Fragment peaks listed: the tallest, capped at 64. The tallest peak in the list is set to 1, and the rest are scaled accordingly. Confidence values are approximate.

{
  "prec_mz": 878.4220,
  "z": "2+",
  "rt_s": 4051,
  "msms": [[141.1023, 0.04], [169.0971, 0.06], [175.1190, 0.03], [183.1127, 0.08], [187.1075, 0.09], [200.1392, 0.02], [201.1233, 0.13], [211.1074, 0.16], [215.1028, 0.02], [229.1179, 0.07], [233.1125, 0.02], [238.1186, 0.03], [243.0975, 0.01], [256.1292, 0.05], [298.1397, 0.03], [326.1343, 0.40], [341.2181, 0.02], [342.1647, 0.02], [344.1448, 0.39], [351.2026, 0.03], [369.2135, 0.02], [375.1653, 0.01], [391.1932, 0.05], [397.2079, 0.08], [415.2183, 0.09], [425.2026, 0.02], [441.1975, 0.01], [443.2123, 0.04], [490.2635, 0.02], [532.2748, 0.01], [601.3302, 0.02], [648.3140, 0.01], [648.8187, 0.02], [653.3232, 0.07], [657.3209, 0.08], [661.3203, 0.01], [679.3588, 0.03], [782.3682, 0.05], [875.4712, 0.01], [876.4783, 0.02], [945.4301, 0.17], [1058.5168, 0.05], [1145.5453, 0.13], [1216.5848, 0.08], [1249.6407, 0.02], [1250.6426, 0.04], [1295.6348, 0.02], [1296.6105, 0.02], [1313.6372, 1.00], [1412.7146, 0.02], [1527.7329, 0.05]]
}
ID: EVDVPASIYEYVSER
Assignment confidence: very high
Also possible: n/a
Modified residues: none
Molecular formula: C78H118N18O28
Error: -3.9 ppm
Bonds covered: 12 of 14
Precursor neutral mass: 1754.829 Da
Annotation:
1313.6372 → y11
326.1343 → b3-H2O
344.1448 → b3
945.4301 → y7
211.1074 → b2-H2O
201.1233 → a2
1145.5453 → y9
415.2183 → a4
187.1075 → VS internal
657.3209 → y11 2+
1216.5848 → y10
653.3232 → y5
229.1179 → b2
169.0971 → PA internal
782.3682 → y6
391.1932 → y3
1527.7329 → y13
1058.5168 → y8
256.1292 → PAS internal
443.2123 → b4
141.1023 → PA-CO internal
175.1190 → y1
238.1186 → PAS-H2O internal
1295.6348 → y11-H2O
1412.7146 → y12
1296.6105 → y11-NH3
490.2635 → y4
369.2135 → PASI internal
425.2026 → b4-H2O
215.1028 → VD internal
648.8187 → y11-H2O 2+ M+1
648.3140 → y11-H2O 2+
661.3203 → PASIYE internal
532.2748 → PASIY internal

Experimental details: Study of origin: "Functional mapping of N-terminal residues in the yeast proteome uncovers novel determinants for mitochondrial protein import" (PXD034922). Species: Saccharomyces cerevisiae. Experimental condition: strain: BY4741; material: cells; genotype: ARD1-protein A tagged; treatment: bait Ard1p (NatA); extract: IgG affinity purification of translating ribosomes (sel-TRAP). Enzyme used for proteolysis: trypsin. Mass spectrometer Q Exactive, fragmentation HCD.